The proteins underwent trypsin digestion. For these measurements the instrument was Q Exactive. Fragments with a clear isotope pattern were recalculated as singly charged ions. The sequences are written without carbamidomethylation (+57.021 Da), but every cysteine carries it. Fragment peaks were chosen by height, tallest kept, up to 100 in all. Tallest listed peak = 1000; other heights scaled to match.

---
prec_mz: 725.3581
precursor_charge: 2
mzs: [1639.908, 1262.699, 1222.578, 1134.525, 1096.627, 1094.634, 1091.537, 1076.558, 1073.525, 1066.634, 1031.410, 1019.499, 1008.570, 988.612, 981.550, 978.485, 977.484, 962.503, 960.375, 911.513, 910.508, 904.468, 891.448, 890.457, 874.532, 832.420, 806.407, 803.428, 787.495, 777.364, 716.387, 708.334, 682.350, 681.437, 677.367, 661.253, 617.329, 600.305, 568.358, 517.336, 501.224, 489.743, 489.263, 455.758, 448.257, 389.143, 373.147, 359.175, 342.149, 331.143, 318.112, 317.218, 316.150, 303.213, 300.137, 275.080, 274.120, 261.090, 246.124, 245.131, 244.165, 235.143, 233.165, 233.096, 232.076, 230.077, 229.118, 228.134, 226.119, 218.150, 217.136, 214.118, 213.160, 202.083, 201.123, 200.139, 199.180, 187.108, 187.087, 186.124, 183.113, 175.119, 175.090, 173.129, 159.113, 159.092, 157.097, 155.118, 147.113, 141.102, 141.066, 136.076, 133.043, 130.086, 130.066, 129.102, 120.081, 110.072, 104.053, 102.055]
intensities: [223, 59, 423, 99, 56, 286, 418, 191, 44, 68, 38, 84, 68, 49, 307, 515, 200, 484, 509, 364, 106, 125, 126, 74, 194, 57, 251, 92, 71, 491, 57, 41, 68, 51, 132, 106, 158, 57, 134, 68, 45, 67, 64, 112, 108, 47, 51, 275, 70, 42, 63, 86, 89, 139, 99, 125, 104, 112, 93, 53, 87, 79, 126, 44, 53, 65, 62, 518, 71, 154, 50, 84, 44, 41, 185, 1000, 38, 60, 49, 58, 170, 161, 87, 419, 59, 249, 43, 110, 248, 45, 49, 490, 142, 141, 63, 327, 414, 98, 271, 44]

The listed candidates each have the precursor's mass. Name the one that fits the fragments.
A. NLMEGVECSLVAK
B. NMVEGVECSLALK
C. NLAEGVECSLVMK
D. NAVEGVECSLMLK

A fits best. Count the b and y ions that match: 11 for A, 1 for B, 3 for C and 1 for D.

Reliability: 0.99
Fragment assignments: 200.139 = a2 | 228.134 = b2 | 962.503 = y9 | 1222.578 = y11 | 1091.537 = y10 | 129.102 = y1-H2O | 359.175 = b3 | 104.053 = immonium M | 806.407 = y7 | 147.113 = y1 | 201.123 = y2-NH3 | 218.150 = y2 | 133.043 = immonium C(cam) | 130.086 = y1-NH3 | 677.367 = y6 | 317.218 = y3 | 342.149 = b3-NH3 | 517.336 = y5 | 318.112 = internal MEG | 102.055 = immonium E | 1073.525 = y10-H2O